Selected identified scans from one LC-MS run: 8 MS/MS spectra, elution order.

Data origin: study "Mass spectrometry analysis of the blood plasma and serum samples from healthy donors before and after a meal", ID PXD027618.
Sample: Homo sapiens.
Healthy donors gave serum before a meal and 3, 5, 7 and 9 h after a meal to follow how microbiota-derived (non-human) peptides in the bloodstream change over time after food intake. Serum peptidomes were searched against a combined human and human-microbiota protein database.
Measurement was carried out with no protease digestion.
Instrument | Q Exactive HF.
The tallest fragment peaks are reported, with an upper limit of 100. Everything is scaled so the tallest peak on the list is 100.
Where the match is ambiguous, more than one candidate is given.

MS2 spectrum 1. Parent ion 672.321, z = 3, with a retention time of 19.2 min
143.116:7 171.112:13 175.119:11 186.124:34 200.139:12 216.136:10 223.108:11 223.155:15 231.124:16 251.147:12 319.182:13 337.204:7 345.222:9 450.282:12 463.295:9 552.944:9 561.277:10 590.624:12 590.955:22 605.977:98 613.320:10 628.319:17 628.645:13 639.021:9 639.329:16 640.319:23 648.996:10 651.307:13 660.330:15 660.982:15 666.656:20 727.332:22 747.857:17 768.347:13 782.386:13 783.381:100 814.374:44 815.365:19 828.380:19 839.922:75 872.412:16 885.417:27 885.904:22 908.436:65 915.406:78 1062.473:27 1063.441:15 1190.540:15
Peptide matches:
  GKSSSYSKQFTSSTSYNR	90%
Modifications: none
Backbone bonds with an ion: 8 of 17
Fragment assignments: y1 175.119 | b2 186.124 | y11-NH3++ 651.307 | p-NH3+++ 666.656 | y6 727.332 | y7 814.374 | y14++ 828.380 | y8 915.406 | y9 1062.473 | y10 1190.540

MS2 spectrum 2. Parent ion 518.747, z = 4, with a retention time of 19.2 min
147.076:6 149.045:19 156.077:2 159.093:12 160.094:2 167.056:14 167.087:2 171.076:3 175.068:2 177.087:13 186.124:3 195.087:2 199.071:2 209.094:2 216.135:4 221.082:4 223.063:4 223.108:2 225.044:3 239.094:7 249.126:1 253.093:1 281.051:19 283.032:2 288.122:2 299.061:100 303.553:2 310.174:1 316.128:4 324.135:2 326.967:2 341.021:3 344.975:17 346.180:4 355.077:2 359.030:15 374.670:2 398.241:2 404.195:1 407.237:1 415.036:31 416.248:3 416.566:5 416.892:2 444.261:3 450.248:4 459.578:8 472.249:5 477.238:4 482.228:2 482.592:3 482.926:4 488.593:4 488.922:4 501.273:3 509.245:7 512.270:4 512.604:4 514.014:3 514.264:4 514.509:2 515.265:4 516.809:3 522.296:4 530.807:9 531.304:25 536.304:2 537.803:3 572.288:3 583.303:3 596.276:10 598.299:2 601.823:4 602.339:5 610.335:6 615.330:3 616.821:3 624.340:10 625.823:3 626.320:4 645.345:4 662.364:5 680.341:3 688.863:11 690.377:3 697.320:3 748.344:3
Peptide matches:
  GKSSSYSKQFTSSTSYNRG	90%
Modifications: none
Backbone bonds with an ion: 6 of 18
Fragment assignments: b2 186.124 | y3 346.180 | b9++ 477.238 | y4 509.245 | y5 596.276 | b7 697.320

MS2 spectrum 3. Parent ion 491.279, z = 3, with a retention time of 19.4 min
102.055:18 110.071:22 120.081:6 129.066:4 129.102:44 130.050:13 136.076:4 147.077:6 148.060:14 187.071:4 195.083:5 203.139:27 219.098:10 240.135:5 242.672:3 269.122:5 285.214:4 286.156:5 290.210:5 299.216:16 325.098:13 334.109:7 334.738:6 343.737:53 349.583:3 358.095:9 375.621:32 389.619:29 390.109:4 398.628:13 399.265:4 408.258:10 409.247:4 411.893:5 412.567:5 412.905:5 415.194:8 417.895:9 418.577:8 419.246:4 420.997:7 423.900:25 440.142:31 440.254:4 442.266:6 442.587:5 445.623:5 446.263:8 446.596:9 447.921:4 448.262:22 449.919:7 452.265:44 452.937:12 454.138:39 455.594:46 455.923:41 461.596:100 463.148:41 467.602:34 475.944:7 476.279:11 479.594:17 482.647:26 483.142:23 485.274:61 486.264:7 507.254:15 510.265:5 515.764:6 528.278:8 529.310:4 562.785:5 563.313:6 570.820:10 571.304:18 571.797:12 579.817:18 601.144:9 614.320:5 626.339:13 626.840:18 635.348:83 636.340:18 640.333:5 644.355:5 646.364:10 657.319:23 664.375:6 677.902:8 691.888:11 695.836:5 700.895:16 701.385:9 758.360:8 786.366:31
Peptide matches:
  ERELEEARKKLA	99%
Modifications: none
Backbone bonds with an ion: 9 of 11
Fragment assignments: a1 102.055 | y2 203.139 | b2-NH3 269.122 | y6++ 343.737 | y7++ 408.258 | b3 415.194 | y11+++ 448.262 | p-H2O+++ 485.274 | b8++ 507.254 | b4-H2O 510.265 | b4 528.278 | b9-NH3++ 562.785 | b9++ 571.304 | b10-H2O++ 626.339 | b10-NH3++ 626.840 | b10++ 635.348 | b5 657.319 | b11++ 691.888 | b6 786.366

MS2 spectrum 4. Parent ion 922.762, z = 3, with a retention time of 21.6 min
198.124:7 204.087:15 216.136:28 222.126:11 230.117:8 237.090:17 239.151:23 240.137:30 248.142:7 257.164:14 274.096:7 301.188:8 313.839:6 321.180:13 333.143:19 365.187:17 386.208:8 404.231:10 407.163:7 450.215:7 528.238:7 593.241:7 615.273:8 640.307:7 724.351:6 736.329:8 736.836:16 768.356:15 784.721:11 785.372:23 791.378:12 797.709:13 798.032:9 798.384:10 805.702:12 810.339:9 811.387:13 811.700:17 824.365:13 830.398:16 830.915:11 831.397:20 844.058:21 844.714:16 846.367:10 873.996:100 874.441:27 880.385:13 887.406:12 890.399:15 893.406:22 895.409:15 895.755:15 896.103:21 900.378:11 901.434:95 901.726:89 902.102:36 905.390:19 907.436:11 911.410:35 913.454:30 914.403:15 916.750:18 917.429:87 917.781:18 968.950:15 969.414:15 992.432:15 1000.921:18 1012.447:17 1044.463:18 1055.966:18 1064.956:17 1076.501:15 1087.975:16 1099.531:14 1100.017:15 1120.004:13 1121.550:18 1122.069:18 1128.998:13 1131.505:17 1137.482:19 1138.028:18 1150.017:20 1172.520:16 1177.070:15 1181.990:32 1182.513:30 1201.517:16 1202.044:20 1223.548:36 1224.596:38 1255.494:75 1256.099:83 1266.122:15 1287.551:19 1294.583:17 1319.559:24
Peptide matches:
  KQFTSSTSYNRGDSTFESKSYKM[Oxidation]A	99%
Modifications: oxidation on M23
Backbone bonds with an ion: 13 of 23
Fragment assignments: y2 237.090 | b2-H2O 239.151 | b2-NH3 240.137 | b2 257.164 | y3-CH4SO 301.188 | y3 365.187 | b3 404.231 | y4 528.238 | y5 615.273 | b13++ 736.836 | y7 830.398 | b16-H2O++ 895.409 | p-H2O+++ 916.750 | b17++ 968.950 | b18++ 1012.447 | y18++ 1044.463 | b19++ 1076.501 | y19++ 1087.975 | b20++ 1120.004 | y20++ 1131.505 | b21++ 1201.517 | y11 1294.583 | y23++ 1319.559

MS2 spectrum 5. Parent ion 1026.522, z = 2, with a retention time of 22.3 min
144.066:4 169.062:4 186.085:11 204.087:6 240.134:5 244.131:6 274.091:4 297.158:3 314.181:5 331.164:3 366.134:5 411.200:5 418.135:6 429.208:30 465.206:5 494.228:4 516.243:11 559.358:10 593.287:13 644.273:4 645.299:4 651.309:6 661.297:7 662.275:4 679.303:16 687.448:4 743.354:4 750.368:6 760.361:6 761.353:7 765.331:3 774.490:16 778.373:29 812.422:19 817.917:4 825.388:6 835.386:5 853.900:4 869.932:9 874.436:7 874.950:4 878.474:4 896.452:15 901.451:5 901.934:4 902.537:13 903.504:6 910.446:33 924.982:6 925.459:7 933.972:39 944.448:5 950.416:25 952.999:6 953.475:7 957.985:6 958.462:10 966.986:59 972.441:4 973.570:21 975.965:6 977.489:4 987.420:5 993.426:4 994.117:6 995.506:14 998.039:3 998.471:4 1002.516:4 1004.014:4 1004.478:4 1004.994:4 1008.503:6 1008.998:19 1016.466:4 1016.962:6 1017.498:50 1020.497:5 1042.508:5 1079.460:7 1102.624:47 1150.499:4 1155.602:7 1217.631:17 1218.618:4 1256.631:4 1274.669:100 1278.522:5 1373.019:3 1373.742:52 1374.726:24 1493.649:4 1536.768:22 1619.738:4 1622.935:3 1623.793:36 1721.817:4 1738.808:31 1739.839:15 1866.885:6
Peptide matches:
  GQKDSYVGDEAQSKRGILT	99%
Modifications: none
Backbone bonds with an ion: 17 of 18
Fragment assignments: b2-NH3 169.062 | b2 186.085 | b3-NH3 297.158 | b3 314.181 | b4-H2O 411.200 | b4 429.208 | b5 516.243 | y5 559.358 | a6 651.309 | b6-H2O 661.297 | b6-NH3 662.275 | b6 679.303 | y6 687.448 | b7-H2O 760.361 | b7-NH3 761.353 | y7 774.490 | b7 778.373 | y15++ 812.422 | b15++ 825.388 | b8 835.386 | b16++ 853.900 | y16++ 869.932 | b17-H2O++ 901.451 | b17-NH3++ 901.934 | y8 902.537 | b17++ 910.446 | y17-H2O++ 924.982 | y17-NH3++ 925.459 | y17++ 933.972 | b9 950.416 | b18-H2O++ 957.985 | b18-NH3++ 958.462 | b18++ 966.986 | y9 973.570 | p-H2O++ 1017.498 | b10 1079.460 | y10 1102.624 | b11 1150.499 | y11 1217.631 | y12 1274.669 | y13 1373.742 | y16-NH3 1721.817

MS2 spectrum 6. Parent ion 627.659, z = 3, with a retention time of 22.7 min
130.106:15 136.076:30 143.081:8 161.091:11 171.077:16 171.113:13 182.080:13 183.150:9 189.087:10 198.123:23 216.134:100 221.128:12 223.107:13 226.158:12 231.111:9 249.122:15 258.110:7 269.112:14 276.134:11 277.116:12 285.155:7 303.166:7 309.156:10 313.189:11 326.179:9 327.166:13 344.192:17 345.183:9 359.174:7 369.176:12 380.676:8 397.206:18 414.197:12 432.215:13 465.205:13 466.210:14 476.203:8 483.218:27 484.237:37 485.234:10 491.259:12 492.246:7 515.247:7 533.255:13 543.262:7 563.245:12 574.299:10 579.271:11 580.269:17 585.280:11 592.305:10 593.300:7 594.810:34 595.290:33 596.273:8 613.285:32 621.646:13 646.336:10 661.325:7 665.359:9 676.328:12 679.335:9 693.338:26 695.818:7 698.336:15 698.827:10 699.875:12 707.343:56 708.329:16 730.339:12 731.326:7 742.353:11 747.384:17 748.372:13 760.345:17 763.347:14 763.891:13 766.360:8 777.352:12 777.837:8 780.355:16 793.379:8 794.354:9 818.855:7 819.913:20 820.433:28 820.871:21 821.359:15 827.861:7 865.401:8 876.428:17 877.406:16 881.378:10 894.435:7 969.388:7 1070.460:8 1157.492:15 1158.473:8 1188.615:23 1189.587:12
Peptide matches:
  [Gln->pyro-Glu]-QEKNPLPSKETIEQEK	99%
Modifications: cyclisation to pyroglutamate on the N-terminus
Backbone bonds with an ion: 8 of 15
Fragment assignments: b3 369.176 | b4-H2O 465.205 | b4 483.218 | y4-H2O 515.247 | y4 533.255 | b5-NH3 563.245 | b5 580.269 | y10++ 594.810 | p-H2O+++ 621.646 | y5 646.336 | b6-NH3 676.328 | y12++ 699.875 | y6 747.384 | y7 876.428 | y10 1188.615

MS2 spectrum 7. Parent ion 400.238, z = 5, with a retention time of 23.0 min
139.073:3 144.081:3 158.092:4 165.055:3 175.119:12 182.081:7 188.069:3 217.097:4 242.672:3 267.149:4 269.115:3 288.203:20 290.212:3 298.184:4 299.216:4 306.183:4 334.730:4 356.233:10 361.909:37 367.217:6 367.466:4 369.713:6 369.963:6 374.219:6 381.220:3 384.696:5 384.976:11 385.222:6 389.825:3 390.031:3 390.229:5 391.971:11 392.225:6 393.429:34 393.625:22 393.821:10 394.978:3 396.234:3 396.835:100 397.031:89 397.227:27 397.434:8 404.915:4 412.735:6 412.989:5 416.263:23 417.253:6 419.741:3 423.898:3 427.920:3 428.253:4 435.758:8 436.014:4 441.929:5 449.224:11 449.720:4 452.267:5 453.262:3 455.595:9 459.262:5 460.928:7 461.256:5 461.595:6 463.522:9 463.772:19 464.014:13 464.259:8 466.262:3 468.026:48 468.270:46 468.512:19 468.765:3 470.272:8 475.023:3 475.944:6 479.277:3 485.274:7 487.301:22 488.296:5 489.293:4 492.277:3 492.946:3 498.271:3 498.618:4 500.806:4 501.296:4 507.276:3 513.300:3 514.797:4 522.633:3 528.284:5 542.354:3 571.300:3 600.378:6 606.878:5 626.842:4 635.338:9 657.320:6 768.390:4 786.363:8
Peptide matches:
  KERELEEARKKLAQIR	99%
Modifications: none
Backbone bonds with an ion: 9 of 15
Fragment assignments: y1-NH3 158.092 | y1 175.119 | y2 288.203 | y6-NH3++ 356.233 | y9+++ 361.909 | b6-NH3++ 384.696 | b3-H2O 396.234 | p-NH3^5 396.835 | b3-NH3 397.227 | y10+++ 404.915 | y3 416.263 | b10+++ 423.898 | b7-NH3++ 449.224 | y4-NH3 470.272 | y4 487.301 | y9++ 542.354 | b9++ 571.300 | y5 600.378 | y10++ 606.878 | b10-NH3++ 626.842 | b10++ 635.338 | b6-NH3 768.390

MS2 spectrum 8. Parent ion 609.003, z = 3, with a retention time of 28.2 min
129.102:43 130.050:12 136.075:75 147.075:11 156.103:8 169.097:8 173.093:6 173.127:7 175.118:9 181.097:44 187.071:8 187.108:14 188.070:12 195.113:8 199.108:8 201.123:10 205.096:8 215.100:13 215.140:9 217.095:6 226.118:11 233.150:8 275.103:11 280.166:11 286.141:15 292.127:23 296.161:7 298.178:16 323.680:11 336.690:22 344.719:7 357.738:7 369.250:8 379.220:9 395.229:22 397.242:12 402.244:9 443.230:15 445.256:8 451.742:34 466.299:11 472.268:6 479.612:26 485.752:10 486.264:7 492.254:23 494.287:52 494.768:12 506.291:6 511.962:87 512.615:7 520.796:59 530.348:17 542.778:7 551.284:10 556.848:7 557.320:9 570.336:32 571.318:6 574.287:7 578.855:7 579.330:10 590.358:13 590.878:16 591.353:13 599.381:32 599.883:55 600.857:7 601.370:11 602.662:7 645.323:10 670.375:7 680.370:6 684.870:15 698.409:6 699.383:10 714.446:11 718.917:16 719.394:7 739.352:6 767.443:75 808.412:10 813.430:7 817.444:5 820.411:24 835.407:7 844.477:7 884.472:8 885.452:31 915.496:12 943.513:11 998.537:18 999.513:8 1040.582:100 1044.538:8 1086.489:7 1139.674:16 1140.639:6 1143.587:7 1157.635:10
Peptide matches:
  YQPPTVVPGGDLAKVQR	99%
Modifications: none
Backbone bonds with an ion: 11 of 16
Fragment assignments: immonium Y 136.075 | y1 175.118 | b2-NH3 275.103 | internal GDL 286.141 | b2 292.127 | internal PPT 296.161 | y6++ 357.738 | internal PPTV 395.229 | internal PTVV 397.242 | y3 402.244 | y9++ 472.268 | y14+++ 479.612 | y15+++ 511.962 | y10++ 520.796 | y4 530.348 | y11++ 570.336 | internal PPTVVP 591.353 | y5 601.370 | y13++ 670.375 | y14++ 718.917 | y15++ 767.443 | b16-NH3++ 817.444 | y9 943.513 | y10 1040.582 | y11 1139.674